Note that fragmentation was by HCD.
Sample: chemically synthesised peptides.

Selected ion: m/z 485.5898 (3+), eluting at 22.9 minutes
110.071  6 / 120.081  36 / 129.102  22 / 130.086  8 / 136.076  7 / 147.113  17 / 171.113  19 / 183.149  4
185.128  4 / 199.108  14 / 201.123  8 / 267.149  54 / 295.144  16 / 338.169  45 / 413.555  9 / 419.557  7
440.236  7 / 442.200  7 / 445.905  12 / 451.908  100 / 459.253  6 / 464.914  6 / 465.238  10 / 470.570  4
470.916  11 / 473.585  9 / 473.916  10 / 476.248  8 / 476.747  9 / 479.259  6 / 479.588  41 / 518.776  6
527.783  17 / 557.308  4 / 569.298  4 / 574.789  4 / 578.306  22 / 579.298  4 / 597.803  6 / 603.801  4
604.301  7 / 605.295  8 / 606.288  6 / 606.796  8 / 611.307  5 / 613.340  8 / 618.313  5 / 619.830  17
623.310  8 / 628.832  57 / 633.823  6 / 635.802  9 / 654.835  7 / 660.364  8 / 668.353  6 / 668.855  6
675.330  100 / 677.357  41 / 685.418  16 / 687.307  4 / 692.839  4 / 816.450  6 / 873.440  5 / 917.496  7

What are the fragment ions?
147.113 → y1 +K
685.418 → y5
816.450 → y6 +M
917.496 → y7 +T
459.253 → y7++
527.783 → y8++ +H
578.306 → y9++ +T
628.832 → y10++ +T
419.557 → y10+++
677.357 → y11++ +P
451.908 → y11+++
199.108 → b2 +TP
605.295 → b10++
654.835 → b11++ +V
129.102 → y1-H2O
130.086 → y1-NH3
518.776 → y8-H2O++
569.298 → y9-H2O++
619.830 → y10-H2O++
668.353 → y11-H2O++
171.113 → a2
479.588 → prec-H2O+++
110.071 → imm. H
668.855 → y11-H2O++ 13C

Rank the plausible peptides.
  TPTTHTMPRWVK | very strong